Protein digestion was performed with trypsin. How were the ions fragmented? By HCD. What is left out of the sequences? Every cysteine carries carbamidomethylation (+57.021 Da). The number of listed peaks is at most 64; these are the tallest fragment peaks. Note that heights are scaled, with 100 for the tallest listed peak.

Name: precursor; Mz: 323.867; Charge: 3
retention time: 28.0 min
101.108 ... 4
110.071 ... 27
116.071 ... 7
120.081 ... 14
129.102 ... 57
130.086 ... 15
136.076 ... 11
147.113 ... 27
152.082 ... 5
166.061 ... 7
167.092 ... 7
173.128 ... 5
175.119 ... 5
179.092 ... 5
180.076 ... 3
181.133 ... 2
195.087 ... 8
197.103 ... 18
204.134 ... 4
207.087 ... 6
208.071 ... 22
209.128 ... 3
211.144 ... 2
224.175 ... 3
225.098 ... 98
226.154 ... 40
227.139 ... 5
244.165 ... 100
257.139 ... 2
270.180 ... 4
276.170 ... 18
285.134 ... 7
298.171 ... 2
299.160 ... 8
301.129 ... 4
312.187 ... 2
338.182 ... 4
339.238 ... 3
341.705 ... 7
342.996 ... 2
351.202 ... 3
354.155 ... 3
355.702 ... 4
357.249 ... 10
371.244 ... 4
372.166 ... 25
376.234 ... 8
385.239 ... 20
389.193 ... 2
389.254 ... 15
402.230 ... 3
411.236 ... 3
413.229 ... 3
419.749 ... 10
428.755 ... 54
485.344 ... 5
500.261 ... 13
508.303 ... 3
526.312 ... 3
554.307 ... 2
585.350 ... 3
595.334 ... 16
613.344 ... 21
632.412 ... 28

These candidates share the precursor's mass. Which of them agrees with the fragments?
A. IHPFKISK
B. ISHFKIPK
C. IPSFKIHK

Answer: B
Matched ions (b and y): 3 for A, 9 for B and 4 for C.

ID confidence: confident, 99%
Assigned peaks: 147.113 [y1], 244.165 [y2], 357.249 [y3], 485.344 [y4], 632.412 [y5], 385.239 [y6^2+], 428.755 [y7^2+], 338.182 [b3], 613.344 [b5], 129.102 [y1-H2O], 130.086 [y1-NH3], 226.154 [y2-H2O], 227.139 [y2-NH3], 339.238 [y3-H2O], 419.749 [y7-H2O^2+], 595.334 [b5-H2O], 298.171 [b5-H2O^2+], 173.128 [a2], 585.350 [a5], 197.103 [int SH-CO], 207.087 [int SH-H2O], 211.144 [int IP], 225.098 [int SH], 257.139 [int HF-CO], 276.170 [int FK], 285.134 [int HF], 354.155 [int SHF-H2O], 372.166 [int SHF], 389.254 [int FKI], 413.229 [int HFK], 500.261 [int SHFK], 526.312 [int HFKI], 101.108 [imm K], 110.071 [imm H], 120.081 [imm F]